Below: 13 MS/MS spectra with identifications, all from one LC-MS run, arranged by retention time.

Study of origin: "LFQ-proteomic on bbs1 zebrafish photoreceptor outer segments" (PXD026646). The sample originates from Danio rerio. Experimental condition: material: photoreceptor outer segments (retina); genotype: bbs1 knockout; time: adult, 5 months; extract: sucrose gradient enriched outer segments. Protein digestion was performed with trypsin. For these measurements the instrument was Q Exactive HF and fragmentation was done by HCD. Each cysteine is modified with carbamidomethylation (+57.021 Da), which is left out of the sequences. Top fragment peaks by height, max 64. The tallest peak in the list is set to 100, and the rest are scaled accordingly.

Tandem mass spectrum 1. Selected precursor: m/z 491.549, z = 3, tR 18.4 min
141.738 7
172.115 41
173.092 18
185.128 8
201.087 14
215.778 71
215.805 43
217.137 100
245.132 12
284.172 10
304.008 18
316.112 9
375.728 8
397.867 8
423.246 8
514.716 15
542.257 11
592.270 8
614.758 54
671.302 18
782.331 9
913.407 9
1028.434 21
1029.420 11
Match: MIAEDNQEEEHK
Assignment confidence: 99%
Modified residues: none; Bond coverage: 6 of 11; Species: Danio rerio
Fragment matches:
- 284.172: y(2)
- 542.257: y(4)
- 671.302: y(5)
- 913.407: y(7)
- 1028.434: y(8)
- 514.716: y(8)^2+
- 614.758: y(10)^2+
- 245.132: b(2)
- 782.331: y(6)-NH3
- 217.137: a(2)
- 173.092: int AE-CO
- 185.128: int IA
- 201.087: int AE
- 316.112: int AED

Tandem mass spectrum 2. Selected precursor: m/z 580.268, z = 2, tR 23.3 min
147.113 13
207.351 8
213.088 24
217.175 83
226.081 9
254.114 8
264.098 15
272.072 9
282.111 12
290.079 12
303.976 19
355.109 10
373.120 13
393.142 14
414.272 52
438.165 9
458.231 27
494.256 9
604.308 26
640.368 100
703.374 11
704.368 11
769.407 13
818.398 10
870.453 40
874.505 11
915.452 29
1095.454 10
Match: ECTEPEPAVK
Assignment confidence: 99%
Modified residues: only the fixed ones; Bond coverage: 5 of 9; Species: Danio rerio
Fragment matches:
- 147.113: y(1)
- 414.272: y(4)
- 640.368: y(6)
- 769.407: y(7)
- 870.453: y(8)
- 290.079: b(2)
- 272.072: b(2)-H2O
- 373.120: b(3)-H2O
- 494.256: int PEPAV

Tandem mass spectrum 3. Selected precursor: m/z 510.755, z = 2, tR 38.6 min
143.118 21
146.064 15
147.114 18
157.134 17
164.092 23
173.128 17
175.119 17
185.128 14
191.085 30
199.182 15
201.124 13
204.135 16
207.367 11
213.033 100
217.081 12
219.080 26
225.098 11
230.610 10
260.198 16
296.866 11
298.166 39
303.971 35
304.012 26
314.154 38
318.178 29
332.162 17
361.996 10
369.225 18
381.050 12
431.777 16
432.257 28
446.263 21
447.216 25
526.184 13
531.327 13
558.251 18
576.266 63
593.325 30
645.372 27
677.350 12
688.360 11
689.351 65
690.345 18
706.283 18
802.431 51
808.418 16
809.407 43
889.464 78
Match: MSLIEEGGGK
Assignment confidence: 99%
Modified residues: none; Bond coverage: 8 of 9; Species: Danio rerio
Fragment matches:
- 147.114: y(1)
- 204.135: y(2)
- 318.178: y(4)
- 447.216: y(5)
- 576.266: y(6)
- 689.351: y(7)
- 802.431: y(8)
- 889.464: y(9)
- 219.080: b(2)
- 332.162: b(3)
- 558.251: y(6)-H2O
- 314.154: b(3)-H2O
- 191.085: a(2)

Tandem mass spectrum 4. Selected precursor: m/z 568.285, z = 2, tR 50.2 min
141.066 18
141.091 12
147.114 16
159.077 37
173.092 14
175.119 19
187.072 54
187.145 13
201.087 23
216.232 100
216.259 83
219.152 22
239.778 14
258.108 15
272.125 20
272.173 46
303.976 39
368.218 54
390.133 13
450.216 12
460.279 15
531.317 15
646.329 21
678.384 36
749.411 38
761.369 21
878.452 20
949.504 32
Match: GEAEAFALEAK
Assignment confidence: 99%
Modified residues: none; Bond coverage: 7 of 10; Species: Danio rerio
Fragment matches:
- 147.114: y(1)
- 460.279: y(4)
- 531.317: y(5)
- 678.384: y(6)
- 749.411: y(7)
- 878.452: y(8)
- 949.504: y(9)
- 187.072: b(2)
- 258.108: b(3)
- 159.077: a(2)
- 272.125: int AEA

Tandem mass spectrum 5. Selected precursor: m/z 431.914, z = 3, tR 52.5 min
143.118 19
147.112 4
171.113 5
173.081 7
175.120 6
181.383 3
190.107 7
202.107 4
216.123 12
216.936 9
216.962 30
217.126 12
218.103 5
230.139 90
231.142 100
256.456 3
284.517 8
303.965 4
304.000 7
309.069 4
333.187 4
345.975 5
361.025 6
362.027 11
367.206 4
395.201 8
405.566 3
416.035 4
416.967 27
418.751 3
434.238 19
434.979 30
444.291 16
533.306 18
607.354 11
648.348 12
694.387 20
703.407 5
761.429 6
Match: SHGLPVGIVTSAR
Assignment confidence: 90%
Modified residues: none; Bond coverage: 7 of 12; Species: Danio rerio
Fragment matches:
- 175.120: y(1)
- 333.187: y(3)
- 434.238: y(4)
- 533.306: y(5)
- 703.407: y(7)
- 395.201: b(4)
- 648.348: b(7)
- 761.429: b(8)
- 367.206: a(4)

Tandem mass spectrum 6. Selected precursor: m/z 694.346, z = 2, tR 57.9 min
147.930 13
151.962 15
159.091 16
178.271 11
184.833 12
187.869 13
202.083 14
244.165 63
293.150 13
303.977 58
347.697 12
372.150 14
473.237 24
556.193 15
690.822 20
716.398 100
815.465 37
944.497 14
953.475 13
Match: SNNQEVPFEVPK
Assignment confidence: 90%
Modified residues: none; Bond coverage: 5 of 11; Species: Danio rerio
Fragment matches:
- 244.165: y(2)
- 716.398: y(6)
- 815.465: y(7)
- 944.497: y(8)
- 202.083: b(2)
- 556.193: b(5)-NH3
- 372.150: int NQE
- 473.237: int EVPF

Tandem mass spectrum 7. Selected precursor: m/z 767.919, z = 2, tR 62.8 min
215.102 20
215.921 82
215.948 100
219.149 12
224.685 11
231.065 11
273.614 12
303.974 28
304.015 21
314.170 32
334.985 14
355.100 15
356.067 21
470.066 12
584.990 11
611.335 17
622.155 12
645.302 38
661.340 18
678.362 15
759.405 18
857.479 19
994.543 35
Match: DVVVQHVNIEGLGR
Assignment confidence: 90%
Modified residues: none; Bond coverage: 4 of 13; Species: Danio rerio
Fragment matches:
- 857.479: y(8)
- 994.543: y(9)
- 611.335: y(11)^2+
- 215.102: b(2)
- 314.170: b(3)
- 678.362: b(6)
- 661.340: b(6)-NH3
- 759.405: p-NH3^2+

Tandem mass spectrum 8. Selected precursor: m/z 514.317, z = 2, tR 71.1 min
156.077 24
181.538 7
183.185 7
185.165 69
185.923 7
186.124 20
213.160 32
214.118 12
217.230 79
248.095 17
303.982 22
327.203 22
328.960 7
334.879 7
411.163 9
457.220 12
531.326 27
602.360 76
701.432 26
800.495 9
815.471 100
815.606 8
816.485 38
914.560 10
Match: IVNVASVLGR
Assignment confidence: 99%
Modified residues: none; Bond coverage: 4 of 9; Species: Danio rerio
Fragment matches:
- 531.326: y(5)
- 602.360: y(6)
- 701.432: y(7)
- 815.471: y(8)
- 213.160: b(2)
- 327.203: b(3)
- 185.165: a(2)
- 186.124: int VN-CO
- 214.118: int VN

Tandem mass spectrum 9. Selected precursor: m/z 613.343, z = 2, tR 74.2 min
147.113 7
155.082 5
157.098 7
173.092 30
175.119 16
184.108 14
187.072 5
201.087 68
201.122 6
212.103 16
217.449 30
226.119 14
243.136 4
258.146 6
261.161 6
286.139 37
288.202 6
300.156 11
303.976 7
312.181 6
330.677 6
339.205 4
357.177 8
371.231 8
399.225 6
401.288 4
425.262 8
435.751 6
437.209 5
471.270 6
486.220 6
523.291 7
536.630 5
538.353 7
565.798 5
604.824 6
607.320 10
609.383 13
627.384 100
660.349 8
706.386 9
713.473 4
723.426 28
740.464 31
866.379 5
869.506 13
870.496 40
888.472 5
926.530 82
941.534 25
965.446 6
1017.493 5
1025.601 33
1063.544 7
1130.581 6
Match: AEVGELPEIIR
Assignment confidence: 99%
Modified residues: none; Bond coverage: 8 of 10; Species: Danio rerio
Fragment matches:
- 175.119: y(1)
- 288.202: y(2)
- 401.288: y(3)
- 627.384: y(5)
- 740.464: y(6)
- 869.506: y(7)
- 926.530: y(8)
- 1025.601: y(9)
- 201.087: b(2)
- 300.156: b(3)
- 357.177: b(4)
- 486.220: b(5)
- 173.092: a(2)
- 157.098: int VG
- 187.072: int GE
- 243.136: int EL
- 286.139: int EVG
- 399.225: int VGEL

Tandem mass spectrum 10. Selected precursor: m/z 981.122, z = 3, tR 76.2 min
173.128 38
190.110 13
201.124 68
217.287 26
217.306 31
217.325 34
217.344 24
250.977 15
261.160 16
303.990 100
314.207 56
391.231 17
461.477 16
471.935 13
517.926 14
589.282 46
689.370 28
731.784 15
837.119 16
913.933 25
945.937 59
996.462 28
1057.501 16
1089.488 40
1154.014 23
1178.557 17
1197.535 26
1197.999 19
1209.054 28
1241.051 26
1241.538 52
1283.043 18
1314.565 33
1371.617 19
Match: SLLFSSEGETPCCM(+15.99)VDNYRPPQPLK
Assignment confidence: 90%
Modified residues: oxidation on M14; Bond coverage: 8 of 24; Species: Danio rerio
Fragment matches:
- 945.937: y(15)^2+
- 996.462: y(16)^2+
- 1089.488: y(18)^2+
- 1154.014: y(19)^2+
- 1197.535: y(20)^2+
- 1241.051: y(21)^2+
- 1314.565: y(22)^2+
- 201.124: b(2)
- 314.207: b(3)
- 913.933: y(15)-CH4SO^2+
- 1057.501: y(18)-CH4SO^2+
- 1209.054: y(21)-CH4SO^2+
- 173.128: a(2)

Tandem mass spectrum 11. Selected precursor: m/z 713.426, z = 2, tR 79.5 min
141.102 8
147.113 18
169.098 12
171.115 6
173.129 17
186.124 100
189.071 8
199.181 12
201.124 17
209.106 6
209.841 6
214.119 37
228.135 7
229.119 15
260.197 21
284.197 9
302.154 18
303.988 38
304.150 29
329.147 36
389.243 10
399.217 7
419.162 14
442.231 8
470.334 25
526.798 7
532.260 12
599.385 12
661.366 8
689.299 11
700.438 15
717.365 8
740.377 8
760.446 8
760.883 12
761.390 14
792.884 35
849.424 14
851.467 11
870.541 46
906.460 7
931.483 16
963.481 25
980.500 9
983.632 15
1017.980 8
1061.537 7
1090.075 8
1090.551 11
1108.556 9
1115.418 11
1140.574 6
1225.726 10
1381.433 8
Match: TVGNALGITPTIIR
Assignment confidence: 90%
Modified residues: none; Bond coverage: 5 of 13; Species: Danio rerio
Fragment matches:
- 599.385: y(5)
- 700.438: y(6)
- 870.541: y(8)
- 983.632: y(9)
- 1225.726: y(12)
- 201.124: b(2)
- 173.129: a(2)

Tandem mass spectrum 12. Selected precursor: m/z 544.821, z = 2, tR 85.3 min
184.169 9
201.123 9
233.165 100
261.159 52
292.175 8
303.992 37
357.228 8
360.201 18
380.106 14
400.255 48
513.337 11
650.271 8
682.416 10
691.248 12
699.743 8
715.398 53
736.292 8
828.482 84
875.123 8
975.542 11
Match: LFLSDLPGVK
Assignment confidence: 99%
Modified residues: none; Bond coverage: 5 of 9; Species: Danio rerio
Fragment matches:
- 400.255: y(4)
- 513.337: y(5)
- 715.398: y(7)
- 828.482: y(8)
- 975.542: y(9)
- 261.159: b(2)
- 233.165: a(2)
- 201.123: int LS

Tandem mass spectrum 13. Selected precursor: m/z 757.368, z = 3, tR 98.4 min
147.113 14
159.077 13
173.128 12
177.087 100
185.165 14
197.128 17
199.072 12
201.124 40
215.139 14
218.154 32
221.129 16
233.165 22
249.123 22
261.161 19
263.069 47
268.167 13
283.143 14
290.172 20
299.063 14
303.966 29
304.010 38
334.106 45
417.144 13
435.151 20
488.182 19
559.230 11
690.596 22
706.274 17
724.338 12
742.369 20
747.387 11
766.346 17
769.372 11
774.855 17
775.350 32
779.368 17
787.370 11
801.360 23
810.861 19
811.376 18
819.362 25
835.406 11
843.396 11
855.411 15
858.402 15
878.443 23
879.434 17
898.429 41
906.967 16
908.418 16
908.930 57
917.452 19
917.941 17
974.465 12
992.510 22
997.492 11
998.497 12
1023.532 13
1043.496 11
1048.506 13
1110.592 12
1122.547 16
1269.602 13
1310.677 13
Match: M(+15.99)DATAAELVEERDTALTFLSA
Assignment confidence: 90%
Modified residues: oxidation on M1; Bond coverage: 8 of 20; Species: Danio rerio
Fragment matches:
- 177.087: y(2)
- 290.172: y(3)
- 263.069: b(2)
- 334.106: b(3)
- 435.151: b(4)
- 706.274: b(7)
- 819.362: b(8)
- 774.855: b(14)^2+
- 159.077: y(2)-H2O
- 199.072: b(2)-CH4SO
- 417.144: b(4)-H2O
- 488.182: b(5)-H2O
- 801.360: b(8)-H2O
- 766.346: b(14)-NH3^2+
- 858.402: b(16)-NH3^2+
- 908.418: b(17)-H2O^2+
- 908.930: b(17)-NH3^2+
- 775.350: b(14)^2+ isotope